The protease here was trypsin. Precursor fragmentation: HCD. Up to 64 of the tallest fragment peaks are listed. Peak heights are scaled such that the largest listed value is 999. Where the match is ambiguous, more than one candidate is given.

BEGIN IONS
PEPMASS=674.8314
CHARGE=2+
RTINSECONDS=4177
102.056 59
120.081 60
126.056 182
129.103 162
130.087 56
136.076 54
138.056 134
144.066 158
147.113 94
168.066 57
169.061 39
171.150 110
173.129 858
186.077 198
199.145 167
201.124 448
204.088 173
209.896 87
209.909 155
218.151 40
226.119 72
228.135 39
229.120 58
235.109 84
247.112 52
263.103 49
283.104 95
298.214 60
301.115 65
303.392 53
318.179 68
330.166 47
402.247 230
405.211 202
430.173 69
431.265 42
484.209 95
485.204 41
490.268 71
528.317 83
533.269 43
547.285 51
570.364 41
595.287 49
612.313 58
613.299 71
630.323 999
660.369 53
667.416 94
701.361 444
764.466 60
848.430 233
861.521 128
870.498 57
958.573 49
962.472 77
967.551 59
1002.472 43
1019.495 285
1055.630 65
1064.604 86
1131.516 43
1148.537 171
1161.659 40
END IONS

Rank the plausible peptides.
SLEGNFAPQSGNK
Assignment confidence: very strong
Alternatives: none found

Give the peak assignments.
147.113: y1, 318.179: y3, 405.211: y4, 533.269: y5, 630.323: y6, 701.361: y7, 848.430: y8, 962.472: y9, 1019.495: y10, 1148.537: y11, 201.124: b2, 330.166: b3, 129.103: y1-H2O, 130.087: y1-NH3, 612.313: y6-H2O, 613.299: y6-NH3, 1002.472: y10-NH3, 1131.516: y11-NH3, 484.209: b5-NH3, 173.129: a2, 226.119: internal-PQ, 283.104: internal-EGN-H2O, 301.115: internal-EGN, 102.056: imm. E, 120.081: imm. F

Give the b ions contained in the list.
b2 and b3.

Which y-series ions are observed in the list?
y1, y3, y4, y5, y6, y7, y8, y9, y10 and y11.

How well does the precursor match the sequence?
The error is +4.7 ppm relative to the theoretical m/z of 674.8282.

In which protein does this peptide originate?
Voltage-dependent anion-selective channel (porin, Q94920), residues 97 to 109.